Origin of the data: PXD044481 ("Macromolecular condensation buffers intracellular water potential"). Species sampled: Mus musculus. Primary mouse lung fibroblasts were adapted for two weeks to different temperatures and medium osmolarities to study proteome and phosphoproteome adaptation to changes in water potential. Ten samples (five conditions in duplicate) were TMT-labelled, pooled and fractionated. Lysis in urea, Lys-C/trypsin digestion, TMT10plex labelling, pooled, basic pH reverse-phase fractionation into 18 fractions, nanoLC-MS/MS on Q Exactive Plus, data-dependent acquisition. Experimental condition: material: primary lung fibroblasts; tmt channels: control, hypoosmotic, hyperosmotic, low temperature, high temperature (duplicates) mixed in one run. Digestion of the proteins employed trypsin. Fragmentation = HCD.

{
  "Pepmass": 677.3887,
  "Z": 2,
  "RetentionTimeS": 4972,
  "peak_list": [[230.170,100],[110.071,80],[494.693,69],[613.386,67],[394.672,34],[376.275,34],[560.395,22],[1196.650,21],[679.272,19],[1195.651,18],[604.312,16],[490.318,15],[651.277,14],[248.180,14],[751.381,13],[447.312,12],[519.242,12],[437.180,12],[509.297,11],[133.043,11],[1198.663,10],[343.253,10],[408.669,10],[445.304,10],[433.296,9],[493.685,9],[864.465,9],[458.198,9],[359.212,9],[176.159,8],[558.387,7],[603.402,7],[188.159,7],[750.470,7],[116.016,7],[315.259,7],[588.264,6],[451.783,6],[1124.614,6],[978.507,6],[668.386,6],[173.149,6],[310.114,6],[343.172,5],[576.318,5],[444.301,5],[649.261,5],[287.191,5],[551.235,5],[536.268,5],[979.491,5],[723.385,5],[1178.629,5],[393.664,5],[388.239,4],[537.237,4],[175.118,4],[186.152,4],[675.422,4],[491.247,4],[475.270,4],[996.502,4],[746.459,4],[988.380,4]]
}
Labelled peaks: 376.275 (y1 +K(+229.16)); 490.318 (y2 +N); 603.402 (y3 +L); 750.470 (y4 +F); 287.191 (b1 +(+229.16)-G); 388.239 (b2 +T); 475.270 (b3 +S); 604.312 (b4 +E); 751.381 (b5 +F); 864.465 (b6 +L); 978.507 (b7 +N); 576.318 (a4); 723.385 (a5); 668.386 (parent-H2O^2+); 230.170 (cleaved tag)
Candidate: (+229.16)-GTSEFLNK(+229.16), 0.90
Mods: a TMT 6/10/11-plex tag on the N-terminus and a TMT 6/10/11-plex tag on K8
Chemical formula: C55[13C]8H102N12[15N]2O18
Monoisotopic mass: 1352.7706 Da
Protein match: Endoplasmin (Hsp90b1, P08113)
Position in protein: 170-177
Organism: Mus musculus
Precursor neutral mass: 1352.763 Da
Cleavage: one end was not made by the enzyme
Order taken from the database: none